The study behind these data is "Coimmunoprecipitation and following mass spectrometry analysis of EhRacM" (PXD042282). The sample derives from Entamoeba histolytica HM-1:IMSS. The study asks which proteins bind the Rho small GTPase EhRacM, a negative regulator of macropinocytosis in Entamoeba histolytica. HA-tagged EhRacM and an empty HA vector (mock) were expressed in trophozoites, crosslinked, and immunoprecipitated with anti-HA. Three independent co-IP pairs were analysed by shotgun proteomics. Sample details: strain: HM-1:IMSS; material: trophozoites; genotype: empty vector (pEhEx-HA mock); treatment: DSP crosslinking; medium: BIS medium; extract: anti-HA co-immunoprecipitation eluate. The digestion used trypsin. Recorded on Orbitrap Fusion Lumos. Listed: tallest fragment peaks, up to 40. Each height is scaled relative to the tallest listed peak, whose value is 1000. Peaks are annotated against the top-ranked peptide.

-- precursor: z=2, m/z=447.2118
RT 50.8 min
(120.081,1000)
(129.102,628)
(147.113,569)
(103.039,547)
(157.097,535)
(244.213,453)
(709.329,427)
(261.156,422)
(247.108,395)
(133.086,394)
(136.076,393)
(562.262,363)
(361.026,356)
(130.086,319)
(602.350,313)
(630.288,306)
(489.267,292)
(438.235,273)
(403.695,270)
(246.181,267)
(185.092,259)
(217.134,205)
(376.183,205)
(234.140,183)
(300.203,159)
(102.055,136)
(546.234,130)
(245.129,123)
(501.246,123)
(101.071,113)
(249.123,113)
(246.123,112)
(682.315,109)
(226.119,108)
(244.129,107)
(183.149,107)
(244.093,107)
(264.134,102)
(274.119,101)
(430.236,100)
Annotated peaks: y1 = 147.113, y2 = 261.156, y3 = 376.183, y4 = 562.262, y5 = 709.329, y6++ = 403.695, b2 = 185.092, y1-H2O = 129.102, y1-NH3 = 130.086, y2-NH3 = 244.129, a2 = 157.097, int. PFWD = 546.234, imm F = 120.081
Proposed peptide: SPFWDNK
How sure: 0.99
Modifications: none
Formula: C42H56N10O12
Calculated monoisotopic mass: 892.4079 Da
Error: +1.3 ppm
Intensity explained: 47%
Cleavages seen: 6 of 6
Species: Entamoeba histolytica